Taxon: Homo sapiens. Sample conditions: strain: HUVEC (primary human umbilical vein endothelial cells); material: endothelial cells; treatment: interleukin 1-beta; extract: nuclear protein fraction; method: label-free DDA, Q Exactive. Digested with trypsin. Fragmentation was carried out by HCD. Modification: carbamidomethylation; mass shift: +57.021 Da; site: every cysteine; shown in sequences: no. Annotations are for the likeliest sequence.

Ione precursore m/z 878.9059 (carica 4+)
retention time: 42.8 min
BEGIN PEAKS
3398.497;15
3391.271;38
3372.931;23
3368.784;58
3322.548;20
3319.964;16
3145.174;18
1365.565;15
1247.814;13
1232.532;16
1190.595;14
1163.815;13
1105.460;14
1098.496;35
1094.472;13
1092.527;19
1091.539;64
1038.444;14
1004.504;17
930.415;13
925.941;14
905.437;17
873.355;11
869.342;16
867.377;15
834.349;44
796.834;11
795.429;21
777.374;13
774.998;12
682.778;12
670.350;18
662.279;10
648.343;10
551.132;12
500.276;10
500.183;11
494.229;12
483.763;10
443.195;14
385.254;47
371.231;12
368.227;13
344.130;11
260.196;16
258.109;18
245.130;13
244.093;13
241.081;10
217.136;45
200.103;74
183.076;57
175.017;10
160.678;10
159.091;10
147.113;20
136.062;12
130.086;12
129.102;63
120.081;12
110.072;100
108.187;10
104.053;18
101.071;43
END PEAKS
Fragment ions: y1 (147.113); y2 (260.196); y5 (648.343); y6 (777.374); y7 (905.437); y8 (1004.504); y9 (1091.539); y10 (1190.595); y19^2 (1098.496); b2 (200.103); b4 (443.195); b6 (670.350); b21^3 (774.998); y1-18 (129.102); y1-17 (130.086); y3-18 (371.231); y4-17 (500.276); b2-17 (183.076); imm. Q (101.071); imm. M (104.053); imm. H (110.072)
What it could be: {"AQQDKVMETSAQSSGDHQEQHVSVQEMQELK": "good"}
Calculated mass: 3511.5944 Da; Protein: Nucleoprotein TPR (TPR, P12270); Protein positions: 1450-1480